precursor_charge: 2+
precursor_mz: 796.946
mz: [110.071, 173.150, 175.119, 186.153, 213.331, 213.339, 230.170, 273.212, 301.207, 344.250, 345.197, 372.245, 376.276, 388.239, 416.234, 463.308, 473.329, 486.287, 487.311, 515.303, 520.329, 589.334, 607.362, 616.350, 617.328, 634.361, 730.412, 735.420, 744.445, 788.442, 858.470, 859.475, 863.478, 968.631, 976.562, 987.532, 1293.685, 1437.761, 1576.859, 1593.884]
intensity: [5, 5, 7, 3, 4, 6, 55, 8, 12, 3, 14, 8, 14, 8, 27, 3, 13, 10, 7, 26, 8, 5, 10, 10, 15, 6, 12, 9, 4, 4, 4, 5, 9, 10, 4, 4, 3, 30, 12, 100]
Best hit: [TMT6plex]-AANMLQQSGSK[TMT6plex], near certain
Molecular formula: C61[13C]8H119N17[15N]2O21S | Monoisotopic mass: 1591.8758 Da | Matched intensity: 38% | Cleavages seen: 10 of 10 | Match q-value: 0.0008 | Protein's organism: Homo sapiens
Annotation: 230.170: whole tag, 617.328: b4, 376.276: y1, 730.412: b5, 301.207: b1, 607.362: y4, 486.287: b3, 735.420: y5, 863.478: y6, 372.245: b2, 520.329: y3, 273.212: a1, 589.334: a4, 976.562: y7, 858.470: b6, 344.250: a2, 463.308: y2

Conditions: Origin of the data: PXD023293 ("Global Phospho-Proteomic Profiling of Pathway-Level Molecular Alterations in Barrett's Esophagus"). The sample comes from Homo sapiens. The sample: material: esophageal biopsy; multiplexed: Barrett's esophagus, paired adjacent normal and non-Barrett's control biopsies. Peptides were generated by digestion with trypsin. Source instrument: Q Exactive HF-X. Fragments with a clear isotope pattern were recalculated as singly charged ions.